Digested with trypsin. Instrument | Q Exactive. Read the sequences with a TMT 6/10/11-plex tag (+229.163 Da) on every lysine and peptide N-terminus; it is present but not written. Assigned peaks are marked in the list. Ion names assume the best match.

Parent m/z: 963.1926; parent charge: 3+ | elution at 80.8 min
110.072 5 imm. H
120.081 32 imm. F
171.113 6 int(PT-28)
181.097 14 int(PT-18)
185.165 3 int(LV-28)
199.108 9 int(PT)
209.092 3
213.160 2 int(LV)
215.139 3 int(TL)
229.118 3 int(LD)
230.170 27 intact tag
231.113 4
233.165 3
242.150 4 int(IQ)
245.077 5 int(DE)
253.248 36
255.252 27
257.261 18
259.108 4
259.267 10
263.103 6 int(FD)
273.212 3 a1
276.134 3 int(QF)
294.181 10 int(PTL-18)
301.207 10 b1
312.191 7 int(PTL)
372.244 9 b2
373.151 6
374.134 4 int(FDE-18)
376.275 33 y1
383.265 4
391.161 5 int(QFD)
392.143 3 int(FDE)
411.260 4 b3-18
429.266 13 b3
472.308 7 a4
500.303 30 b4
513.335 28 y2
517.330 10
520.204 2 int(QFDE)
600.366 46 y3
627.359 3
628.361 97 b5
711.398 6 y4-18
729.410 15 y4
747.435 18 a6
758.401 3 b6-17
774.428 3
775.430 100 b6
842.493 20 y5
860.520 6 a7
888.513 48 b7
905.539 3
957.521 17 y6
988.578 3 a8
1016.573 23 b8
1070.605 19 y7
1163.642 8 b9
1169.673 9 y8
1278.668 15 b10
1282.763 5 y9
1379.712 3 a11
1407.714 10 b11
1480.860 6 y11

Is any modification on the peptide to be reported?
No, there is none to report.

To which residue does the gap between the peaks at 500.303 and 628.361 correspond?
Observed difference: 128.058. Matching residue: glutamine (Q). Residue mass: 128.059.

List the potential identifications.
AAGAQFIQFDEPTLVLDLESHK (99%)

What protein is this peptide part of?
5-methyltetrahydropteroyltriglutamate--homocysteine S-methyltransferase (KIW84_032937, A0A068LJH6, Pisum sativum), residues 197 to 218 (other genes whose proteins hold it: 1).

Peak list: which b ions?
b1, b2, b3, b4, b5, b6, b7, b8, b9, b10 and b11.

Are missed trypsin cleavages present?
Count: 0.